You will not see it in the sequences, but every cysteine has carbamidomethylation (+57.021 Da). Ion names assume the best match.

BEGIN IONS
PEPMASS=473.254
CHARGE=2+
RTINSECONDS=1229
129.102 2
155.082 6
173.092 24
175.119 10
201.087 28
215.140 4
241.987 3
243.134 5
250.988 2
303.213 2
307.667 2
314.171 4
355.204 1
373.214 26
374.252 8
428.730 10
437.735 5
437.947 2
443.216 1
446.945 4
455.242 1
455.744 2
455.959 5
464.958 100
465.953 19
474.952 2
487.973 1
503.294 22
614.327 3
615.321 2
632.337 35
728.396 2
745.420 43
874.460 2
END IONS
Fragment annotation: 173.092 = a2, 175.119 = y1, 201.087 = b2, 215.140 = int. EL-CO, 243.134 = int. EL, 303.213 = y2, 307.667 = y5-H2O^2+, 314.171 = b3, 373.214 = y6^2+, 374.252 = y3, 428.730 = y7-H2O^2+, 437.735 = y7^2+, 443.216 = b4, 503.294 = y4, 614.327 = y5-H2O, 632.337 = y5, 728.396 = y6-NH3, 745.420 = y6, 874.460 = y7
Peptide: AELEEAKR
Reliability: confident, 99%
PTMs: none
Chemical formula: C39H68N12O15
Share of listed intensity explained: 61%
Bonds covered: 7 of 7
Organism: Homo sapiens
Neutral mass: 944.493 Da
Order not shown by the fragments: none

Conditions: This one is from Homo sapiens. Proteolysis: trypsin. The technique used to fragment the peptides was HCD.